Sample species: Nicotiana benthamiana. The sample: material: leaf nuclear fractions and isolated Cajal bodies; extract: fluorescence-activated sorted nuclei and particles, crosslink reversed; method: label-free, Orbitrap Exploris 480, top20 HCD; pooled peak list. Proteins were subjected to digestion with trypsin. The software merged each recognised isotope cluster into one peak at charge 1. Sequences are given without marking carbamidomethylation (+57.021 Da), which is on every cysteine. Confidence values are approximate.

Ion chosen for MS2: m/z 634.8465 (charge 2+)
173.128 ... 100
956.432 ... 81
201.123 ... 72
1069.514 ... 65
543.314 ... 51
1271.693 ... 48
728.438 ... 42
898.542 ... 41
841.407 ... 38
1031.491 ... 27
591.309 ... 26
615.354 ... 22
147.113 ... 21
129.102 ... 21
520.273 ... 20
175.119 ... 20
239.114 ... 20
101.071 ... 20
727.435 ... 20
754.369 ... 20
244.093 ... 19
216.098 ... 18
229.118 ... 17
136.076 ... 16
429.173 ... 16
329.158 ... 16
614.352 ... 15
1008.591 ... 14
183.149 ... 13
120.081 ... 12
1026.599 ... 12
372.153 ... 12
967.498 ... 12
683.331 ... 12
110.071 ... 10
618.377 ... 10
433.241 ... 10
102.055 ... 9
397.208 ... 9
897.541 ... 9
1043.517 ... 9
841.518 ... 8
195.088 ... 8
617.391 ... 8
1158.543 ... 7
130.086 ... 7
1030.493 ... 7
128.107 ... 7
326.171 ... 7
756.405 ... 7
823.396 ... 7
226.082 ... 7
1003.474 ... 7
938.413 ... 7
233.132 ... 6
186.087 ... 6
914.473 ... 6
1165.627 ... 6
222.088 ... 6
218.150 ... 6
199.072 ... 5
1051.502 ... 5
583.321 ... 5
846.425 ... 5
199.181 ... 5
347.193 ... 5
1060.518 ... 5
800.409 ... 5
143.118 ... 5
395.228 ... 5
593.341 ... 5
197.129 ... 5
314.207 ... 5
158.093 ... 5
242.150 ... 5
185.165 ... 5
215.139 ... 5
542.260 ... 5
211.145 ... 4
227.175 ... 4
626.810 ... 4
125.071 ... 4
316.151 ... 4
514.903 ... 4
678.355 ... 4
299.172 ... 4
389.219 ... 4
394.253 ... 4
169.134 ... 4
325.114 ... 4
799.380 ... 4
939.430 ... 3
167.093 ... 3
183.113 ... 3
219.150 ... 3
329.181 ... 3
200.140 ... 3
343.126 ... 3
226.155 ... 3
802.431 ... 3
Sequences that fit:
* NEQGILAPVEAK: 99%
Monoisotopic mass: 1267.6772 Da; Share of listed intensity explained: 27%; Cleavages seen: 9 of 11; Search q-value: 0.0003; Neutral mass: 1267.678 Da
Annotation:
- 101.071: imm(Q)
- 102.055: imm(E)
- 129.102: y1-H2O
- 130.086: y1-NH3
- 147.113: y1
- 200.140: y2-H2O
- 201.123: y2-NH3
- 216.098: a2
- 218.150: y2
- 226.082: b2-H2O
- 244.093: b2
- 299.172: internal QGI
- 326.171: internal PVE
- 329.181: y3-H2O
- 347.193: y3
- 372.153: b3
- 397.208: internal APVE
- 429.173: b4
- 542.260: b5
- 543.314: y5
- 614.352: y6
- 727.435: y7
- 897.541: y9